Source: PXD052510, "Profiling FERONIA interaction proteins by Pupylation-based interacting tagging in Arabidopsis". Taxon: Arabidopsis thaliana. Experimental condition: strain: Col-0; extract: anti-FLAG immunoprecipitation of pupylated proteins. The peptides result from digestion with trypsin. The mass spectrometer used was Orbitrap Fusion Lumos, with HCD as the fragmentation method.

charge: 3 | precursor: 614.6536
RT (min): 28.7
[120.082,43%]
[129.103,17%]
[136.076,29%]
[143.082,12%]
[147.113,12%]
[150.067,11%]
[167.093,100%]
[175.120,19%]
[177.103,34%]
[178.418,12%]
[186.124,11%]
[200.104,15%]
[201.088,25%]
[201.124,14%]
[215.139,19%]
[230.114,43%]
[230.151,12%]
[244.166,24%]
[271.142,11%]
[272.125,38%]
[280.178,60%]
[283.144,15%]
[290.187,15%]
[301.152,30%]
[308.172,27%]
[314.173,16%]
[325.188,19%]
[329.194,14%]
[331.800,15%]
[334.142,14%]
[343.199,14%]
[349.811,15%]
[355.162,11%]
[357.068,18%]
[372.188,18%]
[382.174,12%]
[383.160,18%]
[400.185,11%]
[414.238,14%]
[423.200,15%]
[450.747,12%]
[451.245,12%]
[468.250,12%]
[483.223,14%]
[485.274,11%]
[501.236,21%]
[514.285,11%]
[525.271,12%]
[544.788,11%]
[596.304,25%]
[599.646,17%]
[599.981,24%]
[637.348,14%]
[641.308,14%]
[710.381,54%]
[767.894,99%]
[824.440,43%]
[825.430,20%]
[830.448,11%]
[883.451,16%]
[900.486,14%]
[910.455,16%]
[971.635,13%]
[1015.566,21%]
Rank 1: H[Carbamidomethyl]IDFALTSPFGGGRPGR (75%); alternatively [Carbamidomethyl]-HIDFALTSPFGGGRPGR (10%)
These differ only in where the modification sits.
From protein: Small ribosomal subunit protein uS4z (RPS9B, Q9LXG1)
Position in protein: 157-173
Explained peaks under the best match: 175.120: y1 | 329.194: y3 | 900.486: y9 | 450.747: y9(2+) | 544.788: y11(2+) | 710.381: y14(2+) | 767.894: y15(2+) | 824.440: y16(2+) | 308.172: b2 | 423.200: b3 | 641.308: b5 | 883.451: y9-17 | 167.093: a1 | 280.178: a2 | 334.142: int. DFA | 120.082: immonium F | 451.245: y9(2+) iso1